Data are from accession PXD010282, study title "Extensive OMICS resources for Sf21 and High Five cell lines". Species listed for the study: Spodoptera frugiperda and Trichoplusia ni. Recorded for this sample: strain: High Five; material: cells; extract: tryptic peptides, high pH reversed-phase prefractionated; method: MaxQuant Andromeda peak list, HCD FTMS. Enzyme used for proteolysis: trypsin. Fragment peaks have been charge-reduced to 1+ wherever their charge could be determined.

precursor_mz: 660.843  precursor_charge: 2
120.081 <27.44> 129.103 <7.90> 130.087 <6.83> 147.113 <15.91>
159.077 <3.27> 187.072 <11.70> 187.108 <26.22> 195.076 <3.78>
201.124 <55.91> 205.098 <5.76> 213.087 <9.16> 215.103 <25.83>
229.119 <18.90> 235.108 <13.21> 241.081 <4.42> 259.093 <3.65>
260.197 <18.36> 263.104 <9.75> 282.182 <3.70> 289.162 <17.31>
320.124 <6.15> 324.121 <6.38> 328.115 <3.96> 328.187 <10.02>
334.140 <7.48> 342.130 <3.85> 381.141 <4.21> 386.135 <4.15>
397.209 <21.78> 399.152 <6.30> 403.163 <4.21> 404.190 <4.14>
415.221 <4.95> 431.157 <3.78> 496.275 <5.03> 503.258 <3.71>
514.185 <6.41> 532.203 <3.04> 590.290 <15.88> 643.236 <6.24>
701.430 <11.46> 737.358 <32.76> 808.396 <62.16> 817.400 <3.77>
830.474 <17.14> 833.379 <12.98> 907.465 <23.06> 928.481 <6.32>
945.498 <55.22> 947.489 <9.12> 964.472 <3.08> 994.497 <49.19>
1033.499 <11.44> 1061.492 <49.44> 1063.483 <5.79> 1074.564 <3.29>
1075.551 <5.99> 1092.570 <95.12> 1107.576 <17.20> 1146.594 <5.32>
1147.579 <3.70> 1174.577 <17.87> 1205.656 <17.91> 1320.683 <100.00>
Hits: {"DLFDEVRGEIK": "very strong, 99%"}
Intensity explained: 56% | Protein match: H/ACA ribonucleoprotein complex subunit 2-like protein (LOC113498906, A0A7E5W3Q7) | Residues: 140-150 | Organism: Trichoplusia ni | Precursor neutral mass: 1319.671 Da | Order not shown by the fragments: V6-E9
Peak annotations: 147.11 -> y1 | 260.20 -> y2 | 701.43 -> y6 | 830.47 -> y7 | 945.50 -> y8 | 1092.57 -> y9 | 1205.66 -> y10 | 229.12 -> b2 | 1061.49 -> b9 | 1174.58 -> b10 | 129.10 -> y1-H2O | 130.09 -> y1-NH3 | 928.48 -> y8-NH3 | 1074.56 -> y9-H2O | 1075.55 -> y9-NH3 | 201.12 -> a2 | 1033.50 -> a9 | 1320.68 -> p | 159.08 -> internal GE-CO | 187.07 -> internal GE | 235.11 -> internal FD-CO | 263.10 -> internal FD | 120.08 -> Imm-F